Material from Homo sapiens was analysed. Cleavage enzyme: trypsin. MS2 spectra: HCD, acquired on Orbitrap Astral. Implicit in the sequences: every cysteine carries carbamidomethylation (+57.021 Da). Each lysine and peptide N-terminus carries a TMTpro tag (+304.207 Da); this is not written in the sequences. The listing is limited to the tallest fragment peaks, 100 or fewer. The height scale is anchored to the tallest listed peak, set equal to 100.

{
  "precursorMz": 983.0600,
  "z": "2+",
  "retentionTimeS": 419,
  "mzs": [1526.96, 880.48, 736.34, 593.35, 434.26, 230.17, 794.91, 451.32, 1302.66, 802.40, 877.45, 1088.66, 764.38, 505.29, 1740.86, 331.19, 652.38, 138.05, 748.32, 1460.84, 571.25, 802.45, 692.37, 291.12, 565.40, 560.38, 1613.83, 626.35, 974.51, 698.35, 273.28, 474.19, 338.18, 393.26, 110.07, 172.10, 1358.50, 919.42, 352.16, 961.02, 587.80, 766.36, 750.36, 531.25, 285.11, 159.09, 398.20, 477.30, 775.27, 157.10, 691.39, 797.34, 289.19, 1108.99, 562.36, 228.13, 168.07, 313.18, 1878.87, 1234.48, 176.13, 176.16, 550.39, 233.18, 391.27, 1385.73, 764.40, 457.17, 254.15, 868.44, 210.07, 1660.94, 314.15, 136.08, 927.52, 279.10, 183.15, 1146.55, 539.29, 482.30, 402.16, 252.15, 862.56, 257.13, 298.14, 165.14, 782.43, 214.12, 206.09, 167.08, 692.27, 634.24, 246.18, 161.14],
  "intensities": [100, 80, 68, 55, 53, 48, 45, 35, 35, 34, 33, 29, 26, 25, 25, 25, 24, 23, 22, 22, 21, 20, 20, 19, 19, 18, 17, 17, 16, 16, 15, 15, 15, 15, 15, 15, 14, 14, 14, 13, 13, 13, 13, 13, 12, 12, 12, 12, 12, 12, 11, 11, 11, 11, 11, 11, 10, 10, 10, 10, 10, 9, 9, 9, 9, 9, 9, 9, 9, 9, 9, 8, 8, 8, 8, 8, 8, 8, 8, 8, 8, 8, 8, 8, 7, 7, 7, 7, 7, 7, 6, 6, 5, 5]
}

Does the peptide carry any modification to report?
No, nothing to report.

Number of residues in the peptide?
Number of residues: 13.

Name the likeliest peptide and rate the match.
EASGDLPEAQIVK
Match confidence: confident
Next best: nothing close

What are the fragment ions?
434.26 -> b1 | 451.32 -> y1 | 1302.66 -> b10 | 877.45 -> b6 | 1088.66 -> y7 | 764.38 -> b5 | 505.29 -> b2 | 1460.84 -> y11 | 974.51 -> b7 | 477.30 -> a2 | 550.39 -> y2 | 862.56 -> y5